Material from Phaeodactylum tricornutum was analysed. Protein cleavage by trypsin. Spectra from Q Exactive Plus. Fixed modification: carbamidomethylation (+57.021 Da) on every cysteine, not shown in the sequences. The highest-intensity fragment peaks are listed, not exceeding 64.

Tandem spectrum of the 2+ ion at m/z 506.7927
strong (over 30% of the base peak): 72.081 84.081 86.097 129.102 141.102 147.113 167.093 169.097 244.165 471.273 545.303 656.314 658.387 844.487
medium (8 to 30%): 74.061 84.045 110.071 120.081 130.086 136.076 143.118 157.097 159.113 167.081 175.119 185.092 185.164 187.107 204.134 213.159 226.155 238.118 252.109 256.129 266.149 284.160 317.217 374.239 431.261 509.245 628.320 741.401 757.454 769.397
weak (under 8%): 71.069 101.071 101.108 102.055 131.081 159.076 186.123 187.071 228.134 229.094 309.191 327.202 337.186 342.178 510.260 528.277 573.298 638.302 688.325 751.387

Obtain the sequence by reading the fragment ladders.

A precursor at m/z 506.7927 with charge 2+ means a neutral mass of 1011.571 Da.

Beginning at water plus a proton (19.018), read the y ions from the C-terminus:
y1 147.113: +128.095 = K
y2 204.134: +57.021 = G
y3 317.217: +113.083 = L/I
y4 374.239: +57.022 = G
y5 431.261: +57.022 = G
y6 545.303: +114.042 = N
y7 658.387: +113.084 = L/I
y8 757.454: +99.067 = V
y9 844.487: +87.033 = S
Delta mass, final y ion to intact peptide (MH+): 168.09 = a mass that would fit A + P

The b ladder begins at 1.007 (a proton) and is read from the N-terminus:
b2 169.097: +168.090 = a mass that would fit A + P
b3 256.129: +87.032 = S

Sequence with mass gaps: [168.090 Da]SVLNGGLGK. I and L are not distinguished.

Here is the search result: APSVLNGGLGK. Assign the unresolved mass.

AP weighs 168.090, for the gap of 168.090.
Whole peptide: calculated 1011.571 Da, measured 1011.571.

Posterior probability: 0.99
Fragment assignments:
y1	147.11
y2	204.13
y3	317.22
y4	374.24
y5	431.26
y6	545.30
y7	658.39
y8	757.45
y9	844.49
y10(2+)	471.27
b2	169.10
b3	256.13
y1-H2O	129.10
y1-NH3	130.09
y2-H2O	186.12
y2-NH3	187.11
y6-NH3	528.28
b3-H2O	238.12
b4-H2O	337.19
a2	141.10
a3	228.13
internal-PS-CO	157.10
internal-PS-H2O	167.08
internal-PS	185.09
internal-VL-CO	185.16
internal-VL	213.16
internal-NGG	229.09
internal-PSV-H2O	266.15
internal-PSV	284.16
internal-VLN	327.20
internal-LNGG	342.18
imm. V	72.08
imm. K-NH3	84.08
imm. L/I	86.10
imm. K	101.11